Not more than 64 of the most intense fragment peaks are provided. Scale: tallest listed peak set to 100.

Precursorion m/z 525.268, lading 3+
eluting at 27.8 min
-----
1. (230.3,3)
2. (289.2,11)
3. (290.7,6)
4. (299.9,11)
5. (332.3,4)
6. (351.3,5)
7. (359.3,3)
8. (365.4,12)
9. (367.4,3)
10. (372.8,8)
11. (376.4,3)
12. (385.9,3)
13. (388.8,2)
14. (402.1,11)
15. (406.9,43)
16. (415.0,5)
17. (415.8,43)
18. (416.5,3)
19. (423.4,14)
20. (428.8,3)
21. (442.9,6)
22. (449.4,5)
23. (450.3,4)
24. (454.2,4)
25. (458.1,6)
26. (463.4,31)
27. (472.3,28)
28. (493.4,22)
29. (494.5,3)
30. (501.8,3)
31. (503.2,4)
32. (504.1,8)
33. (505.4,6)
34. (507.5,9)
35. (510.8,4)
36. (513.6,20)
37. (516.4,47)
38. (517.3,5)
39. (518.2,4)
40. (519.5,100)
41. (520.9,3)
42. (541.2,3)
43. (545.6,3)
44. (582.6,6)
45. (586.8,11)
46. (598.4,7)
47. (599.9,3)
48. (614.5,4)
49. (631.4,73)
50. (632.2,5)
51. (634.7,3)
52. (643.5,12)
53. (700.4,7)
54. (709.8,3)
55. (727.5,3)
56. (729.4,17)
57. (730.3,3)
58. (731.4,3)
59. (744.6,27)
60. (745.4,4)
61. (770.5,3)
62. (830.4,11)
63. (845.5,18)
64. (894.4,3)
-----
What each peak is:
519.5: parent-H2O^3+
631.4: y(5)
516.4: y(4)
415.8: b(6)^2+
406.9: b(6)-H2O^2+
463.4: b(7)-H2O^2+
472.3: b(7)^2+
744.6: y(6)
845.5: y(7)
729.4: b(5)
423.4: y(7)^2+
643.5: b(10)^2+
365.4: b(5)^2+
289.2: y(2)
299.9: b(4)^2+
830.4: b(6)
586.8: b(9)^2+
372.8: y(6)^2+
700.4: b(11)^2+
598.4: b(4)
632.2: y(5) M+1
745.4: y(6) M+1
367.4: b(1)
730.3: b(5) M+1
Best hit: (tmt)-HSSGMTLDNINR
Probability: 0.99
Modified residues: a TMT 6/10/11-plex tag on the N-terminus
Share of listed intensity explained: 73%
Bond coverage: 9 of 11
Protein match: NADPH-dependent 3-demethoxyubiquinone 3-hydroxylase, mitochondrial (Coq7, P97478)
Location: 35-46
Organism: Mus musculus
Observed mass: 1572.782 Da
Peptide ends: one end was not made by the enzyme
Residues whose order the peaks leave open: S2-G4

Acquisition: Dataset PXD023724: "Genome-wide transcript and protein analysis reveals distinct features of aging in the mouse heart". The biological material was derived from Mus musculus. Recorded for this sample: strain: Diversity Outbred; material: heart; mixed in run: 10 mice of ages 6, 12 and 18 months, both sexes. Digestion protease: trypsin. Acquisition: CID on Orbitrap Fusion. MS2 resolution: low (0.5 m/z tolerance).